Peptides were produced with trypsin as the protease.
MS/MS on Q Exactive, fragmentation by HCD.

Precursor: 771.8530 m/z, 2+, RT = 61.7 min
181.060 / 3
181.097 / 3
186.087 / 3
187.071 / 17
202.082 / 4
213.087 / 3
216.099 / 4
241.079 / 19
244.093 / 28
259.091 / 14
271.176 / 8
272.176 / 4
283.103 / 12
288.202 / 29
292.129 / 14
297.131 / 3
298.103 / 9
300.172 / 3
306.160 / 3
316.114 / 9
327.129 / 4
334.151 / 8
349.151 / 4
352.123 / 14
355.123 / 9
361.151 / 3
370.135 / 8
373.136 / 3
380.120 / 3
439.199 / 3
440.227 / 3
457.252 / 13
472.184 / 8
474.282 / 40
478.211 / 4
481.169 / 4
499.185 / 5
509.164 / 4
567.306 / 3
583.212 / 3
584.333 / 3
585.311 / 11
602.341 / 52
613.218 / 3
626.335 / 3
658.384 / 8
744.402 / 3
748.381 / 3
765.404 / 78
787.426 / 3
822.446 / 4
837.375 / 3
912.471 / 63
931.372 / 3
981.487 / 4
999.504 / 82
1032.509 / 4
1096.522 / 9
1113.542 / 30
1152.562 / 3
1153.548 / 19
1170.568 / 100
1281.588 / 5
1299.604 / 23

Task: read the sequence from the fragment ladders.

A neutral mass of 1541.691 Da follows from the precursor at m/z 771.8530 with charge 2+.

Reading the y ions from the C-terminus, with water plus a proton (19.018) as the start:
y2 288.202: +269.184 = a gap that could be L/I + R
y3 474.282: +186.080 = W
y4 602.341: +128.059 = Q
y5 765.404: +163.063 = Y
y6 912.471: +147.067 = F
y7 999.504: +87.033 = S
y8 1113.542: +114.038 = N
y9 1170.568: +57.026 = G
y10 1299.604: +129.036 = E
Spacing between the final y ion and MH+: 243.09 = a gap that could be D + Q, or E + N, or G + W

b-ion ladder, read starting at the N-terminus, from a single proton (1.007):
b(n) 244.093: +243.086 = a gap that could be D + Q, or E + N, or G + W
b(n) 373.136: +129.043 = E

That gives [243.086]EGNSFYQW[269.184]; these steps do not settle the rest.

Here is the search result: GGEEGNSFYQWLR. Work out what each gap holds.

243.086: GGE, 243.086 by calculation
269.184: LR, 269.185 by calculation
Calculated mass 1541.690 Da; observed 1541.691 Da.

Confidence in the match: near certain, 99%
Ion assignments:
| m/z | ion |
|---|---|
| 187.071 | internal GE |
| 202.082 | internal NS |
| 216.099 | a3 |
| 241.079 | internal EE-H2O |
| 244.093 | b3 |
| 259.091 | internal EE |
| 271.176 | y2-NH3 |
| 272.176 | internal WL-CO |
| 288.202 | y2 |
| 292.129 | internal YQ |
| 298.103 | internal GEE-H2O |
| 300.172 | internal WL |
| 316.114 | internal GEE |
| 349.151 | internal NSF |
| 355.123 | b4-H2O |
| 373.136 | b4 |
| 439.199 | internal FYQ |
| 457.252 | y3-NH3 |
| 474.282 | y3 |
| 478.211 | internal YQW |
| 584.333 | y4-H2O |
| 585.311 | y4-NH3 |
| 602.341 | y4 |
| 613.218 | b7-H2O |
| 748.381 | y5-NH3 |
| 765.404 | y5 |
| 912.471 | y6 |
| 981.487 | y7-H2O |
| 999.504 | y7 |
| 1096.522 | y8-NH3 |
| 1113.542 | y8 |
| 1152.562 | y9-H2O |
| 1153.548 | y9-NH3 |
| 1170.568 | y9 |
| 1281.588 | y10-H2O |
| 1299.604 | y10 |